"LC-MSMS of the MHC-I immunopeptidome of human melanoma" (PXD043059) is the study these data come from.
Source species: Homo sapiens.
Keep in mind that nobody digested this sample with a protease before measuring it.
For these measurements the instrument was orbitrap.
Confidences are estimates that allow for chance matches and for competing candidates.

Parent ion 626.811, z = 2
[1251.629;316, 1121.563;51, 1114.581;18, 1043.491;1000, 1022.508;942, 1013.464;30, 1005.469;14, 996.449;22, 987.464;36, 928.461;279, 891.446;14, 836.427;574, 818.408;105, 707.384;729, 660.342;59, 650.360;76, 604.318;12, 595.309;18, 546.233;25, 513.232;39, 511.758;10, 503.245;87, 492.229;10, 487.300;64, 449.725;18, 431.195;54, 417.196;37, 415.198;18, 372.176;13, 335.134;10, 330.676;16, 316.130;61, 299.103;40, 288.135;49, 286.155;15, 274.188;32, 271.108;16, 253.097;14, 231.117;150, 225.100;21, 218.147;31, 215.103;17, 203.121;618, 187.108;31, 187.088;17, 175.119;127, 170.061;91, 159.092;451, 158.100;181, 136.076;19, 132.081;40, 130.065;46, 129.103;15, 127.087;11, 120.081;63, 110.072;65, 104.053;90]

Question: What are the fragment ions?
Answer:
m/z 175.12: y1
m/z 274.19: y2
m/z 487.30: y4
m/z 650.36: y5
m/z 707.38: y6
m/z 836.43: y7
m/z 1022.51: y8
m/z 511.76: y8 2+
m/z 231.12: b2
m/z 417.20: b3
m/z 546.23: b4
m/z 503.25: y8-NH3 2+
m/z 203.12: a2
m/z 286.16: internal VW
m/z 288.14: internal WE-CO
m/z 316.13: internal WE
m/z 335.13: internal GYN
m/z 415.20: internal VWE
m/z 104.05: imm(M)
m/z 136.08: imm(Y)
m/z 159.09: imm(W)

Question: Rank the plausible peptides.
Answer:
1. MVWEGYNVVR: 0.99

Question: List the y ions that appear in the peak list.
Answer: y1, y2, y4, y5, y6, y7 and y8.